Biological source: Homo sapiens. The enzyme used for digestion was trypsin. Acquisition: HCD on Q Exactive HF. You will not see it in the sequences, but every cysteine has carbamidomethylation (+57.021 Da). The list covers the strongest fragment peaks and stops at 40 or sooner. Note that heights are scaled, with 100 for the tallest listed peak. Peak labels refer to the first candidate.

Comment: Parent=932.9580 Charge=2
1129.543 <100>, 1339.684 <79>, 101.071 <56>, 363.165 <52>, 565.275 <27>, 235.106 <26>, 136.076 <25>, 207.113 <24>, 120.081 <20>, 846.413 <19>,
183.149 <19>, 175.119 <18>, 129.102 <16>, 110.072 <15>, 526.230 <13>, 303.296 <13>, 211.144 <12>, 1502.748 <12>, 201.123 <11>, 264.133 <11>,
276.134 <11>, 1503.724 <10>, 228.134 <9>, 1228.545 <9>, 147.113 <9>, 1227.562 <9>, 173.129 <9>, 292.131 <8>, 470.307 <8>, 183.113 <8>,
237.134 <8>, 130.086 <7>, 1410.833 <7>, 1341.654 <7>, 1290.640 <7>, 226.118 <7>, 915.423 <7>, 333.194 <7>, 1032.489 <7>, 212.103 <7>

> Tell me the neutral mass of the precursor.
It is 1863.901 Da, since (m/z − 1.00728) × 2 gives that value.

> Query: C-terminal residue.
It is arginine (R).

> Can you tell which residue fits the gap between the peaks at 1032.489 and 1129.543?
The difference is 97.054, which corresponds to proline (P), residue mass 97.053.

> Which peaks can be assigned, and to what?
- 175.119: y1 +R
- 470.307: y4 +PVV
- 846.413: y7 +SEC
- 1032.489: y8 +W
- 1129.543: y9 +P
- 565.275: y9^2
- 1339.684: y11 +PL
- 1502.748: y12 +Y
- 235.106: b2 +SF
- 363.165: b3 +Q
- 526.230: b4 +Y
- 207.113: a2
- 183.149: int(PL-CO)
- 211.144: int(PL)
- 264.133: int(QY-CO)
- 276.134: int(FQ)
- 292.131: int(QY)
- 101.071: Imm-Q
- 120.081: Imm-F
- 136.076: Imm-Y

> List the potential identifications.
SFQYPLPWSECPVVR (99%)

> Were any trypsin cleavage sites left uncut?
No missed cleavages.

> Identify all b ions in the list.
b2, b3 and b4.

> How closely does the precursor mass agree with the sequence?
Taking 932.9562 as the calculated m/z, the error equals +2.0 ppm.

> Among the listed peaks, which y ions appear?
y1, y4, y7, y8, y9, y11 and y12.